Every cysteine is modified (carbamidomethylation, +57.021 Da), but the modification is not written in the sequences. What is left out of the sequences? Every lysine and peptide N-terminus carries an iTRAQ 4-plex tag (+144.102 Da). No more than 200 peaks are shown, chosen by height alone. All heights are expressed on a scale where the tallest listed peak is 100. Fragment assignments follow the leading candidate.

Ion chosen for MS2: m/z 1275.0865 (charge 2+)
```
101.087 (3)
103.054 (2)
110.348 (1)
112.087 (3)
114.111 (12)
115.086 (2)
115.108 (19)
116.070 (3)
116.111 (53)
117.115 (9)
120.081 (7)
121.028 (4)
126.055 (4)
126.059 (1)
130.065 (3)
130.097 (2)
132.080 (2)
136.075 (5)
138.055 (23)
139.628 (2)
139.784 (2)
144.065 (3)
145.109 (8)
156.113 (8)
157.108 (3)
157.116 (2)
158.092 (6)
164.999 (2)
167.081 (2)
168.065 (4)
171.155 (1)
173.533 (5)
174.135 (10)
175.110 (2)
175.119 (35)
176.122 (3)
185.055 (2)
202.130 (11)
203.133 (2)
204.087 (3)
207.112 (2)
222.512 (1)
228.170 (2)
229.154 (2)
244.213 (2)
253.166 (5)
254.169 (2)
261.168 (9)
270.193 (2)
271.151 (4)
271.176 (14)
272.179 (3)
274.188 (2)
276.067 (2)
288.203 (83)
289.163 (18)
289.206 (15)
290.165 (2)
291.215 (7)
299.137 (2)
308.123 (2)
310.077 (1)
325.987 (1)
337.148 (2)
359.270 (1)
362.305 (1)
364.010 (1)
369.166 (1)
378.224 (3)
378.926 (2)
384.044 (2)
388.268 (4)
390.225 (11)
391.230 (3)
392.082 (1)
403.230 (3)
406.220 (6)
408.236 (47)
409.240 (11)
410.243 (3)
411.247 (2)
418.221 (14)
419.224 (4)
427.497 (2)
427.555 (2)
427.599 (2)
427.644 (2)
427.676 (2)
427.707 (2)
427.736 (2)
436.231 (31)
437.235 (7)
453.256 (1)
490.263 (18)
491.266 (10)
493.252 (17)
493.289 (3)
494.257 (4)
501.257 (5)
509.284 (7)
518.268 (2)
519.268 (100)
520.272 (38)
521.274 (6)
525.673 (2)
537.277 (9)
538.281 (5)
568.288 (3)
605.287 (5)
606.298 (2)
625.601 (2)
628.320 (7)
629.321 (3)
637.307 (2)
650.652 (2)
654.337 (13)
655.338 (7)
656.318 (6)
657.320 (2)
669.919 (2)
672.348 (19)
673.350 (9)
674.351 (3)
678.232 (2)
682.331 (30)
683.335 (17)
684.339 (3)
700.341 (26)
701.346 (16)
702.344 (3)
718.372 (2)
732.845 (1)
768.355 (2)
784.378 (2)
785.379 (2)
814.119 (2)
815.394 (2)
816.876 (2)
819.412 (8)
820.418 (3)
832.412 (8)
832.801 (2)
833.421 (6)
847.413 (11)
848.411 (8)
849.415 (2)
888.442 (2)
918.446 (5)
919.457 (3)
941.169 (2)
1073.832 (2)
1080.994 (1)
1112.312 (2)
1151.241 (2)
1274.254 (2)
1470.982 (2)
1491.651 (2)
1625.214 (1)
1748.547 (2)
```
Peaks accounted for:
y1	175.12
y2	288.20
y3	403.23
y4	490.26
y5	605.29
y6	718.37
y7	832.41
b1	202.13
b2	289.16
b3	436.23
b4	537.28
b5	700.34
b6	847.41
b7	918.45
y1-H2O	157.11
y1-NH3	158.09
y2-H2O	270.19
y2-NH3	271.18
y7-NH3	815.39
b2-H2O	271.15
b3-H2O	418.22
b4-H2O	519.27
b5-H2O	682.33
a1	174.14
a2	261.17
a3	408.24
a4	509.28
a5	672.35
a6	819.41
int(PSN)	299.14
imm(R-NH3)	112.09
imm(F)	120.08
imm(Y)	136.08
intact tag	145.11
reporter	114.11
reporter	115.11
reporter	116.11
reporter	117.12
y1 13C	176.12
b1 13C	203.13
y2-NH3 13C	272.18
y2 13C	289.21
b2 13C	290.17
a3 13C	409.24
a3 13C2	410.24
b3-H2O 13C	419.22
b3 13C	437.24
y4 13C	491.27
b4-H2O 13C	520.27
b4-H2O 13C2	521.27
b4 13C	538.28
a5 13C	673.35
a5 13C2	674.35
b5-H2O 13C	683.34
b5-H2O 13C2	684.34
b5 13C	701.35
b5 13C2	702.34
a6 13C	820.42
y7 13C	833.42
b6 13C	848.41
b6 13C2	849.42
b7 13C	919.46
Putative peptide: GSFTYFAPSNEAWDNLDSDIR
Assignment confidence: 0.99
Modified residues: only the fixed ones; Molecular formula: C111[13C]3H161N28[15N]O38; Calculated mass: 2548.1628 Da; Error: -1.7 ppm; Matched intensity: 74%; Backbone bonds with an ion: 14 of 20; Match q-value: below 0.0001; From protein: Periostin (POSTN, Q15063); Measured neutral mass: 2548.158 Da; Order not fixed by the main ion series: P8-D14

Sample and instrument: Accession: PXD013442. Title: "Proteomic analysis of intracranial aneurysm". The sample is from Homo sapiens. Experimental condition: material: brain vessel tissue; groups in itraq mix: control and three intracranial aneurysm subgroups (pooled). The protease used was trypsin. Fragment spectra were generated by HCD and measured on LTQ Orbitrap.